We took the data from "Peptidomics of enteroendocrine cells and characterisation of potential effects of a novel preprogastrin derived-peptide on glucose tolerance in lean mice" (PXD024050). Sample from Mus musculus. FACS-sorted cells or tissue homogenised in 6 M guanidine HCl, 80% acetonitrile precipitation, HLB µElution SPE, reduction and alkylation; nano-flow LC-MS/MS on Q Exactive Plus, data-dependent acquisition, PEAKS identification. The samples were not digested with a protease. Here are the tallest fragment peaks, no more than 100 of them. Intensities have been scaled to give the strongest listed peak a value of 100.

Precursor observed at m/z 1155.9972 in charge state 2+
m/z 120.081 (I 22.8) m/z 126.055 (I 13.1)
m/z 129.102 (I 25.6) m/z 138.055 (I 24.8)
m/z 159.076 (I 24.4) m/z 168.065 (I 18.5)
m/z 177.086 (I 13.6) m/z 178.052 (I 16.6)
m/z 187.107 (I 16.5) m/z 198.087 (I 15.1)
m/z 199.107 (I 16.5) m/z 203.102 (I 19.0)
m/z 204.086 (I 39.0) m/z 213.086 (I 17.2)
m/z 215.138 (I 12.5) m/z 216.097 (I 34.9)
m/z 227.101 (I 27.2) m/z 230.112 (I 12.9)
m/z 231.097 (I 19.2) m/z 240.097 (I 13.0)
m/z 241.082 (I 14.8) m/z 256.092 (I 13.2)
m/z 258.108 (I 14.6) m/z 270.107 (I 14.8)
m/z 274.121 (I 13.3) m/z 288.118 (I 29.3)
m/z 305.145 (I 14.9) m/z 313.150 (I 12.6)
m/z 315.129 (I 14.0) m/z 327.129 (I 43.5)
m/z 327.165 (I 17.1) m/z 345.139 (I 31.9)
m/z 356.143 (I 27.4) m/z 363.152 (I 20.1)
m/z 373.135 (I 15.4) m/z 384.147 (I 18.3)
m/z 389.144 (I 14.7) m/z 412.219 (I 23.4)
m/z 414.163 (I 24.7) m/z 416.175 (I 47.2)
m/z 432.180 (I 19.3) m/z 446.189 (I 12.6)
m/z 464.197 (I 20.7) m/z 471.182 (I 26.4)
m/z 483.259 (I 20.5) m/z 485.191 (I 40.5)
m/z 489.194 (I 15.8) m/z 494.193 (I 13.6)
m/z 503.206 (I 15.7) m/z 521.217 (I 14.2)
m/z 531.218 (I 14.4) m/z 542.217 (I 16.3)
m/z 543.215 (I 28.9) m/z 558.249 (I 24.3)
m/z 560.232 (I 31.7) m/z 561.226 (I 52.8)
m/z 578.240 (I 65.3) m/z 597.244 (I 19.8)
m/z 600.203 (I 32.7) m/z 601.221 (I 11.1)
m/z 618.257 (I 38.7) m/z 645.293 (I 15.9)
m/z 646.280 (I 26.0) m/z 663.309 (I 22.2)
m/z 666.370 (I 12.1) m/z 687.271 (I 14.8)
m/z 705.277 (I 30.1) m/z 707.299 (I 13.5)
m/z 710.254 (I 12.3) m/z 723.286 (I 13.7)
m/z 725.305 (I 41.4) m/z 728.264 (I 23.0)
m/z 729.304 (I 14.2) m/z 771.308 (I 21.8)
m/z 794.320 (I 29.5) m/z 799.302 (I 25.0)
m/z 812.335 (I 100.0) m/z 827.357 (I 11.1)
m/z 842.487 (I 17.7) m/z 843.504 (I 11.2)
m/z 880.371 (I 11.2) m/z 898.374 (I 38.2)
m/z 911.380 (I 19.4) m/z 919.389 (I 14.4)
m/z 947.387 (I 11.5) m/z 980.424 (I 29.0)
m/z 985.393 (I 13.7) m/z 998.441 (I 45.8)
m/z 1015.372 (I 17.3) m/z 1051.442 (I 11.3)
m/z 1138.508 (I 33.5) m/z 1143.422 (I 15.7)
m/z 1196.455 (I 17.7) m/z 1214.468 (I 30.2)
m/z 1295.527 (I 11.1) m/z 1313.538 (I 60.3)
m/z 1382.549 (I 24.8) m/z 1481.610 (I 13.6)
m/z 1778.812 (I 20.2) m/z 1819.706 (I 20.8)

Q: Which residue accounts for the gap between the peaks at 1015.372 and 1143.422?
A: Here the gap is 128.050, a match for glutamine (Q) with its residue mass of 128.059.

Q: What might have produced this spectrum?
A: TGEQPEEEDQAVSVSFGGTEGSA (0.99)

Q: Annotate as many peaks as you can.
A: 812.34 -> y9 | 578.24 -> y7 | 1313.54 -> b12 | 416.18 -> b4 | 998.44 -> y11 | 725.31 -> y8 | 216.10 -> y3-H2O | 345.14 -> y4-H2O | 560.23 -> y7-H2O | 1214.47 -> b11 | 794.32 -> y9-H2O | 288.12 -> b3 | 980.42 -> y11-H2O | 356.14 -> int. PEE | 1382.55 -> b13-H2O | 159.08 -> b2 | 728.26 -> int. PEEEDQ | 120.08 -> immonium F | 771.31 -> b7 | 464.20 -> y5 | 363.15 -> y4 | 1196.46 -> b11-H2O | 1015.37 -> b9 | 1143.42 -> b10 | 503.21 -> y6-H2O | 373.14 -> int. EDQ | 270.11 -> b3-H2O | 521.22 -> y6 | 315.13 -> int. GEQ | 177.09 -> y2 | 1481.61 -> b14-H2O | 707.30 -> y8-H2O | 446.19 -> y5-H2O | 1295.53 -> b12-H2O

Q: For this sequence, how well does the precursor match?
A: From the calculated m/z, 1155.9959, an error of +1.2 ppm follows.

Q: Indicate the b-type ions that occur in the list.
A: b2, b3, b4, b7, b9, b10, b11 and b12.

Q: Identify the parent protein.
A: CRS1C-3 (Defa39, Q9D848), residues 31 to 53.

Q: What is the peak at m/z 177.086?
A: The peak at m/z 177.086 is assigned to y2, which represents the last 2 residues (SA), charge 1+.